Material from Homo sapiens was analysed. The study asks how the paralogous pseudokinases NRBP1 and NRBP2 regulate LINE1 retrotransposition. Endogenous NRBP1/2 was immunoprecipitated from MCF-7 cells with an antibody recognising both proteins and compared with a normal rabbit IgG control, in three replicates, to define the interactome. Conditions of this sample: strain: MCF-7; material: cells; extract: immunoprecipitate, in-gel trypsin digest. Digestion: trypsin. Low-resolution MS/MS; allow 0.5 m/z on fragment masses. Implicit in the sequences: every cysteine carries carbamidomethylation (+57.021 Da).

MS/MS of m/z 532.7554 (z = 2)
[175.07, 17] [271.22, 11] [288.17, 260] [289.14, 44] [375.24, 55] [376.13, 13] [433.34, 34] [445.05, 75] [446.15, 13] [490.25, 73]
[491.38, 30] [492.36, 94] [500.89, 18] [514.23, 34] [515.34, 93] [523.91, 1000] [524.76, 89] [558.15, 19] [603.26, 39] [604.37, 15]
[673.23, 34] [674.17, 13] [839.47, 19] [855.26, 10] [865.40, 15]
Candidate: QADM[+15.9949]LDSLR
P(correct): 0.99
Molecular formula: C42H73N13O17S
Theoretical neutral mass: 1063.4968 Da
Explained intensity: 79%
Bonds covered: 6 of 8
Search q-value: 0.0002
From protein: Transformation/transcription domain-associated protein (TRRAP, Q9Y4A5)
Measured neutral mass: 1063.496 Da
What each peak is:
precursor-H2O++ 523.91
y2 288.17
b4-NH3 445.05
y4 490.25
y3 375.24
y5 603.26
y7++ 433.34
b6-NH3 673.23
y4 13C 491.38
y1 175.07
y5 13C 604.37
b4-NH3 13C 446.15
b6-NH3 13C 674.17
y3 13C 376.13